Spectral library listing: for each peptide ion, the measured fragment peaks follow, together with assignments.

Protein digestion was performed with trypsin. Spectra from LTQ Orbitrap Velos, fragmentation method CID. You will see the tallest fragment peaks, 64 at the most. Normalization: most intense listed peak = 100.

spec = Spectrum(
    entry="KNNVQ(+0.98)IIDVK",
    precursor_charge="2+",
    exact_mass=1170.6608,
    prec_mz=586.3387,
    m_z=[228.170, 229.155, 246.181, 317.218, 361.207, 373.208, 439.225, 447.218, 456.251, 457.258, 463.748, 472.762, 474.294, 494.265, 512.933, 513.266, 513.598, 521.286, 529.785, 532.753, 546.844, 564.848, 567.285, 568.272, 568.821, 569.319, 570.309, 573.634, 573.968, 574.305, 574.812, 575.355, 575.850, 576.284, 577.331, 577.821, 627.385, 674.361, 681.358, 698.388, 715.885, 716.420, 721.390, 725.429, 730.892, 731.401, 745.394, 756.427, 762.386, 778.405, 799.445, 811.466, 812.432, 815.489, 851.498, 868.528, 909.466, 925.520, 926.491, 929.528, 969.578, 1008.523, 1025.558, 1043.571],
    h=[5, 2, 58, 7, 6, 12, 3, 3, 2, 5, 2, 2, 4, 3, 5, 6, 2, 3, 2, 2, 2, 2, 5, 4, 6, 7, 3, 4, 3, 2, 2, 20, 29, 5, 3, 2, 2, 2, 4, 4, 6, 8, 2, 6, 2, 4, 2, 3, 2, 2, 14, 5, 12, 4, 4, 3, 24, 2, 100, 8, 2, 2, 13, 35],
    assignment=["y2-H2O", "y2-NH3", "y2", "", "y3", "", "b4-NH3", "", "b4", "y4-NH3", "b8++", "", "y4", "", "", "", "", "", "", "", "", "", "b5-H2O", "b5-NH3", "", "", "", "", "", "", "", "", "", "", "precursor-H2O++", "precursor-NH3++", "", "", "b6-NH3", "b6", "", "y6", "", "", "", "", "", "", "", "", "", "b7", "", "y7", "", "", "b8-NH3", "", "b8", "y8", "", "b9-NH3", "b9", "y9"]
)
Confidence: firm, 99%

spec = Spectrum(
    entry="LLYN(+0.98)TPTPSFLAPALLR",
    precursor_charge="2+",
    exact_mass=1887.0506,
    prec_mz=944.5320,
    m_z=[380.144, 423.222, 505.265, 569.377, 578.318, 588.302, 593.329, 606.313, 640.414, 641.876, 671.381, 692.404, 716.339, 737.398, 740.912, 753.495, 766.336, 785.434, 786.404, 804.417, 805.406, 811.460, 811.959, 822.441, 828.451, 831.448, 847.382, 849.381, 856.361, 865.399, 867.392, 898.507, 899.517, 904.508, 924.483, 926.538, 927.019, 927.552, 1018.557, 1046.490, 1084.652, 1098.585, 1099.624, 1109.774, 1117.639, 1135.567, 1146.554, 1169.591, 1182.620, 1185.716, 1199.612, 1212.183, 1218.672, 1220.670, 1248.653, 1282.753, 1301.681, 1319.693, 1350.713, 1383.818, 1384.809, 1498.820, 1610.815, 1611.832],
    h=[4, 5, 4, 55, 6, 11, 6, 36, 22, 8, 4, 11, 5, 6, 7, 8, 5, 4, 15, 14, 5, 16, 83, 14, 4, 24, 35, 9, 4, 24, 8, 4, 6, 4, 5, 4, 6, 5, 78, 5, 48, 5, 5, 6, 11, 6, 5, 4, 7, 6, 4, 7, 7, 5, 9, 100, 10, 21, 4, 7, 7, 7, 4, 21],
    assignment=["int. YN(+0.98)T", "", "b4", "y5", "a5", "b5-H2O", "", "b5", "y6", "y12++", "", "y13++", "", "", "y14-H2O++", "y7", "", "", "b7-H2O", "b7", "", "", "", "y15-H2O++", "", "y15++", "", "", "", "", "", "", "", "", "", "", "", "", "", "", "y10", "", "", "", "", "b10", "", "", "", "", "", "", "", "", "b11", "y12", "b12-H2O", "b12", "", "", "", "y14", "", ""]
)
Confidence: firm, 98%

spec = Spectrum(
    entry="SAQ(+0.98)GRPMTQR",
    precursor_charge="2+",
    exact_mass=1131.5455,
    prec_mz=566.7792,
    m_z=[175.119, 275.208, 276.165, 286.150, 288.118, 303.177, 308.135, 311.208, 316.663, 322.187, 326.146, 356.228, 387.193, 404.225, 414.216, 423.224, 461.249, 470.720, 479.235, 479.728, 481.269, 484.214, 487.743, 500.302, 501.241, 501.766, 502.232, 502.291, 504.293, 523.264, 535.261, 535.761, 536.763, 544.278, 544.767, 548.321, 548.814, 549.258, 550.270, 551.774, 555.815, 557.318, 557.772, 557.851, 614.307, 615.291, 632.318, 691.337, 729.332, 778.368, 828.413, 830.384, 839.425, 857.435, 914.416, 930.445, 948.477, 949.466, 957.461, 958.443, 961.555, 976.449, 985.532, 1005.497],
    h=[5, 5, 1, 2, 1, 2, 4, 2, 1, 4, 3, 3, 1, 3, 2, 100, 3, 1, 1, 2, 5, 3, 2, 2, 20, 2, 3, 2, 26, 1, 2, 3, 3, 1, 12, 2, 2, 8, 4, 6, 3, 7, 13, 1, 2, 2, 42, 3, 3, 13, 7, 3, 1, 11, 2, 2, 3, 1, 4, 13, 1, 2, 4, 12],
    assignment=["y1", "", "", "y2-NH3", "b3", "y2", "", "", "y5++", "", "", "", "y3-NH3", "y3", "y7-H2O++", "y7++", "", "b9-H2O++", "y8-NH3++", "b9++", "", "b5-NH3", "y8++", "", "b5", "", "", "", "", "y9++", "y4", "", "", "", "", "", "", "", "", "", "", "", "precursor-H2O++", "", "y5-H2O", "y5-NH3", "y5", "", "b7", "", "y7-NH3", "b8", "", "", "", "a9", "", "", "y8-NH3", "b9", "", "", "", ""]
)
Confidence: firm, 99%

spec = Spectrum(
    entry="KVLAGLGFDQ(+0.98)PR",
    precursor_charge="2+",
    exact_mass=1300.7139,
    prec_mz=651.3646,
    m_z=[233.165, 247.143, 261.158, 271.176, 272.171, 288.203, 305.160, 321.159, 361.231, 366.181, 385.265, 390.213, 401.213, 412.292, 418.243, 447.232, 451.268, 469.310, 474.268, 479.263, 504.256, 516.241, 537.293, 538.289, 563.792, 582.396, 582.757, 587.310, 591.268, 598.342, 598.666, 609.834, 618.339, 619.322, 619.841, 631.317, 631.420, 632.407, 633.348, 633.420, 633.848, 635.372, 636.350, 639.420, 639.847, 640.344, 642.350, 663.307, 720.330, 730.699, 803.397, 827.462, 828.448, 833.413, 861.958, 890.436, 901.513, 954.436, 961.472, 1012.546, 1030.555, 1053.497, 1074.555, 1173.630],
    h=[10, 8, 9, 17, 100, 8, 8, 21, 20, 49, 11, 61, 54, 18, 38, 8, 20, 9, 11, 10, 21, 8, 25, 8, 10, 34, 10, 10, 11, 10, 11, 18, 18, 11, 8, 8, 22, 56, 8, 8, 8, 19, 99, 8, 15, 18, 17, 14, 58, 9, 9, 14, 8, 15, 11, 55, 59, 9, 39, 8, 90, 8, 63, 29],
    assignment=["", "", "", "", "y2", "", "", "", "", "", "", "", "y3", "b4", "", "", "", "b5", "", "", "", "y4", "", "", "", "b6", "", "y11++", "", "", "", "", "", "", "", "", "", "", "", "", "", "", "", "b7", "", "", "", "y5", "y6", "", "", "", "", "y7", "", "y8", "b9", "", "y9", "b10-H2O", "b10", "", "y10", "y11"]
)
Confidence: firm, 99%